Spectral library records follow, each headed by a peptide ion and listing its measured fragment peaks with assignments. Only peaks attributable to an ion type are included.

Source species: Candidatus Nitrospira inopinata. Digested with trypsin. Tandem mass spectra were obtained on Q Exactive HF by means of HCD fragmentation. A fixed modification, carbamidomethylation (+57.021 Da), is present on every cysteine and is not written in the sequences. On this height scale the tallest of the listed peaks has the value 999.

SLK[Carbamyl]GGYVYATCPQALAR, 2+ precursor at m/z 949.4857
136.076	86	Y immonium
173.129	123	a2+
175.119	179	y1+
201.124	75	b2+
246.157	78	y2+
355.198	70	b3-NH3+
372.225	141	b3+
655.390	311	y6+
815.421	221	y7+
916.469	341	y8+
987.506	523	y9+
1150.570	999	y10+
1249.639	481	y11+
1412.702	131	y12+
1469.723	152	y13+
1526.745	554	y14+
Estimated probability: 0.90

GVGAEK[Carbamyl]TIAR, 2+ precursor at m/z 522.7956
74.061	115	T immonium
86.097	715	L/I immonium
101.072	151	int GA-CO
102.056	107	E immonium
129.066	143	int GA
129.103	999	a2+
157.098	281	b2+
175.119	426	y1+
214.119	226	b3+
246.157	162	y2+
460.288	325	y4+
614.364	118	y5-NH3+
631.390	176	y5+
743.406	137	y6-NH3+
760.433	297	y6+
871.465	216	y8-NH3+
888.492	213	y8+
Estimated probability: 0.90

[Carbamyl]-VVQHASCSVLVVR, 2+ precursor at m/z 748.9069
110.072	440	H immonium
115.087	136	a1+
143.082	304	b1+
171.150	71	int VV-CO
175.119	356	y1+
199.144	73	int VV
209.104	146	int HA
228.135	159	int VQ
242.150	201	b2+
274.188	82	y2+
365.194	62	int VQH
373.256	69	y3+
486.342	74	y4+
507.269	167	b4+
555.299	88	y10-H2O++
564.304	558	y10++
578.306	88	b5+
619.328	355	y11-H2O++
628.337	60	y11++
672.442	103	y6+
677.868	166	y12++
740.392	101	p-NH3++
832.474	148	y7+
919.504	732	y8+
990.542	999	y9+
1127.601	661	y10+
1238.636	66	y11-NH3+
1255.660	190	y11+
Estimated probability: 0.90

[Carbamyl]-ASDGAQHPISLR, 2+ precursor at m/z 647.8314
101.072	57	Q immonium
110.072	307	H immonium
115.051	137	b1+
175.119	369	y1+
260.089	79	int SDG
288.204	48	y2+
331.126	83	int SDGA
361.720	115	y6++
374.132	176	b4+
375.236	136	y3+
445.169	93	b5+
488.320	59	y4+
489.779	235	y9++
547.292	79	y10++
585.373	999	y5+
590.808	156	y11++
710.288	57	b7+
722.432	415	y6+
850.491	170	y7+
921.530	58	y8+
978.551	120	y9+
1093.579	65	y10+
Estimated probability: 0.90